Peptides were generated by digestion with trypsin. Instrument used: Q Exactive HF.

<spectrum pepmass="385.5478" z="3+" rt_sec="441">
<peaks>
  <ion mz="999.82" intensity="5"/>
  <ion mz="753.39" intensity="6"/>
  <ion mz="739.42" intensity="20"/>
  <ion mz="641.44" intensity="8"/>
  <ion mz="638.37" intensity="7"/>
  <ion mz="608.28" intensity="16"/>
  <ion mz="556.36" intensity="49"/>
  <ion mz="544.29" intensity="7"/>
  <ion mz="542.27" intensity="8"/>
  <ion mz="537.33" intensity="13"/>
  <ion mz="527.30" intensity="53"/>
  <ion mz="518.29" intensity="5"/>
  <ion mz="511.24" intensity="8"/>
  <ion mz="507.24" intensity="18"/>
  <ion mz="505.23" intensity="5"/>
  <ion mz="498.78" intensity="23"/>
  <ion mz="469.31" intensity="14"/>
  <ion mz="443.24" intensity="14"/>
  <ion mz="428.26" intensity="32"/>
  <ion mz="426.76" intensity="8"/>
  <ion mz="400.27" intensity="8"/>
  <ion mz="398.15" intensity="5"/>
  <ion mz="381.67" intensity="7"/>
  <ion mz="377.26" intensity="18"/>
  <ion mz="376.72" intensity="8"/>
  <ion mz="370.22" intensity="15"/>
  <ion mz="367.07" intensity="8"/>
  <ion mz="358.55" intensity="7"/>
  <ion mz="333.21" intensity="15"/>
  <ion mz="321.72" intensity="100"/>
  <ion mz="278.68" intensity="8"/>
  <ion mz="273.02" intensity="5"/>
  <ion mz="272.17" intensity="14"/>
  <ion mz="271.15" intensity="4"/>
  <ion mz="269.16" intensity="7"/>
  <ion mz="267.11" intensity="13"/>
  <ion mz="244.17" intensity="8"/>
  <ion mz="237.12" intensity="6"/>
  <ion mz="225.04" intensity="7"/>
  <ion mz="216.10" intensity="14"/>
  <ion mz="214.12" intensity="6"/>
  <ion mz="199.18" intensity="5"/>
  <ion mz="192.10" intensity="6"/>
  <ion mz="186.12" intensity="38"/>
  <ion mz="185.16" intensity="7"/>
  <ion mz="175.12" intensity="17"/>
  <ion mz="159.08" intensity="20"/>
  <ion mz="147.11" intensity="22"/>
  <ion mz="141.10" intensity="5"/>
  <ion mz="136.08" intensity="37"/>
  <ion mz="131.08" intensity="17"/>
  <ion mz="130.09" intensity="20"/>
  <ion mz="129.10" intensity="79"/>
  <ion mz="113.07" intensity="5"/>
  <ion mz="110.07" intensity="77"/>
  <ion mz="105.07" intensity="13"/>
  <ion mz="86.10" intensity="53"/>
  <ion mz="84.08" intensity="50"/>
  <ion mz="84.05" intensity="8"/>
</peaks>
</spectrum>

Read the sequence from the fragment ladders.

Taking the precursor at m/z 385.5478 with its charge of 3+, we get a neutral mass of 1153.622 Da.

Start at 19.018 (water plus a proton) and follow the y series from the C-terminus:
y1 175.12: +156.10 = R
y2 272.17: +97.05 = P
y3 400.27: +128.10 = K
y4 537.33: +137.06 = H
y5 638.37: +101.04 = T
y6 739.42: +101.05 = T
Last y ion to MH+: 415.21 = unidentified residues

With a proton (1.007) as the starting point, the b ladder from the N-terminus reads:
b2 159.08: +158.07 = perhaps A + S, or G + T (order unknown)
b3 216.10: +57.02 = G

The complement of y 739.42 lies 200.12 from b 216.10: perhaps L/I + S, or T + V (order unknown)

These singly charged ions give only part of the sequence: [158.07]G[200.12]TTHKPR.

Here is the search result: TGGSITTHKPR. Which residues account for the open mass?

- TG: calculated 158.069, observed 158.07
- SI: calculated 200.116, observed 200.12
Whole peptide: calculated 1153.620 Da, measured 1153.622.

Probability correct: 0.99
Explained peaks: 175.12 is y1; 272.17 is y2; 400.27 is y3; 537.33 is y4; 269.16 is y4^2; 638.37 is y5; 739.42 is y6; 370.22 is y6^2; 426.76 is y7^2; 498.78 is y9^2; 527.30 is y10^2; 159.08 is b2; 216.10 is b3; 518.29 is y10-18^2; 131.08 is a2; 84.08 is immonium K-17; 86.10 is immonium L/I; 110.07 is immonium H